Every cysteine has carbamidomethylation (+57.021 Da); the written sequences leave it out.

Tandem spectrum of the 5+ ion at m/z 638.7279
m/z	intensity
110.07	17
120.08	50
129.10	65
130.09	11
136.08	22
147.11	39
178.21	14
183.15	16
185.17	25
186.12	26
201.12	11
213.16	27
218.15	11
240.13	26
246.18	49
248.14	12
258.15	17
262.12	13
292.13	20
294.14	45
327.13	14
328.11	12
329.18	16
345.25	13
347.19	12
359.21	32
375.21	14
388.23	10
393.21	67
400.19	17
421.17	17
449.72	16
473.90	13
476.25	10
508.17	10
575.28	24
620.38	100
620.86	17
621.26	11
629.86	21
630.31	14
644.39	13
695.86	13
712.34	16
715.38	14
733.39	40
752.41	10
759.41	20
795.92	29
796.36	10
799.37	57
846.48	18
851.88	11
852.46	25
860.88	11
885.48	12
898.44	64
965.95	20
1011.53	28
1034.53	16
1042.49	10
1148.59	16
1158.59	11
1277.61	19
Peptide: EKSVAFAIIGKNPIEDGM[+15.9949]NFIVSHTDSPR selected as M+1
Est. probability: 0.90
PTMs: oxidation on M18 | Calculated mass: 3187.5972 Da | Explained intensity: 40% | Cleavages seen: 14 of 28 | Neutral mass: 3188.603 Da (M+1 peak)
Peak identities: y_3+ (359.21); y_5+ (575.28); y_6+ (712.34); y_7+ (799.37); y_7++ (400.19); y_8+ (898.44); y_8++ (449.72); y_9+ (1011.53); y_10+ (1158.59); y_12+++ (473.90); y_14++ (796.36); y_15++ (860.88); y_17++ (965.95); b_2+ (258.15); b_7+ (733.39); b_8+ (846.48); b_12++ (629.86); b_17++ (885.48); y_15-H2O++ (851.88); b_2-H2O+ (240.13); b_7-H2O+ (715.38); b_12-H2O++ (620.86); NFI internal (375.21); imm(H) (110.07); imm(F) (120.08)

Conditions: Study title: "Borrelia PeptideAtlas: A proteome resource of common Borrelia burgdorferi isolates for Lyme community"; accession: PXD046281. The sample originates from Borreliella burgdorferi. Sample details: run type: fraction series; strain: B31-5A4; extract: total proteome, high pH reversed-phase fractionation; fraction: fraction 13.